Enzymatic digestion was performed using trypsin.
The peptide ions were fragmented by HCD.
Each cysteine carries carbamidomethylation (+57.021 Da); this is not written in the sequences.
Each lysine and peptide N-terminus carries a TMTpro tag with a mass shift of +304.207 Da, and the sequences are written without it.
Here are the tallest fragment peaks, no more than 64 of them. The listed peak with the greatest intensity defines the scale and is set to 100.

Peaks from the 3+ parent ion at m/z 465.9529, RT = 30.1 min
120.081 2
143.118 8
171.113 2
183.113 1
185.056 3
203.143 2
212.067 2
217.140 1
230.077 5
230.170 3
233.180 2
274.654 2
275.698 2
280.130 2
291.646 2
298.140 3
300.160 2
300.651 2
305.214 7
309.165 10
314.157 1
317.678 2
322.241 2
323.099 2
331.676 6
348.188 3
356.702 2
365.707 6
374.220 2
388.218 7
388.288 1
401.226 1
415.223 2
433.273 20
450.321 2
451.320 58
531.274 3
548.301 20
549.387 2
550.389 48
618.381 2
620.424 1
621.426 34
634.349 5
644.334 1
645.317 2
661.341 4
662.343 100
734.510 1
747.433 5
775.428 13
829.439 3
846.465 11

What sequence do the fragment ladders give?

From precursor m/z 465.9529 and charge 3+, the neutral mass comes to 1394.837 Da.

y series (read from the C-terminus; start 19.018, water plus a proton):
y1 451.320: +432.302 = K(+304.21)
y2 550.389: +99.069 = V
y3 621.426: +71.037 = A
y4 734.510: +113.084 = L/I
Last y ion to MH+: 661.33 = a gap that this step does not resolve

b ladder as read from the N-terminus, with a proton (1.007) as the base:
b1 433.273: +432.266 = Q with the terminal +304.21
b2 548.301: +115.028 = D
b3 662.343: +114.042 = N
b4 775.428: +113.085 = L/I
b5 846.465: +71.037 = A
MH+ minus water minus the last b ion: 531.37 = a mass that would fit K(+304.21) + V

It matches QDNIAVK, which is 1394.838 Da by calculation. Note that the steps do not separate L from I.

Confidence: near certain
Interpreted peaks:
| m/z | ion |
|---|---|
| 143.118 | internal-AV-CO |
| 171.113 | internal-AV |
| 230.077 | internal-DN |
| 275.698 | y2++ |
| 305.214 | tag ion |
| 433.273 | b1 |
| 451.320 | y1 |
| 531.274 | b2-NH3 |
| 548.301 | b2 |
| 550.389 | y2 |
| 621.426 | y3 |
| 634.349 | a3 |
| 644.334 | b3-H2O |
| 645.317 | b3-NH3 |
| 662.343 | b3 |
| 734.510 | y4 |
| 747.433 | a4 |
| 775.428 | b4 |
| 829.439 | b5-NH3 |
| 846.465 | b5 |